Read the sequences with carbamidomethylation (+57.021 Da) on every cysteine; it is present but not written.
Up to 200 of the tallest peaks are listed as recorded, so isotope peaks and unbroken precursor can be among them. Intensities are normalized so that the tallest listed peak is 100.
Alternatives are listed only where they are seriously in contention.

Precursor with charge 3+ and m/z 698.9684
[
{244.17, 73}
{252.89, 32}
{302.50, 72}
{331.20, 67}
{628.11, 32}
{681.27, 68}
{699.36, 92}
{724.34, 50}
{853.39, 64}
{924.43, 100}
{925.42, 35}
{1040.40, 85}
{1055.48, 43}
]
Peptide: EHEEPTTSEMAEETYSPK, probability 90%
PTMs: none; Error: +4.7 ppm; Explained intensity: 59%; Cleavages seen: 6 of 17; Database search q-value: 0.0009; Precursor neutral mass: 2093.883 Da; Stretches of unproven order: E1-E9, E13-Y15, P17-K18
Ion assignments: y2+ (244.17), y3+ (331.20), y6+ (724.34), y7+ (853.39), y8+ (924.43), y9+ (1055.48), b9+ (1040.40)

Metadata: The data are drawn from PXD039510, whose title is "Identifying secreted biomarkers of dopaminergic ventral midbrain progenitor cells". Species: Homo sapiens. Conditions of this sample: method: label-free LC-MS/MS, Q Exactive HF-X. Protein cleavage by trypsin. Note that fragmentation was by HCD.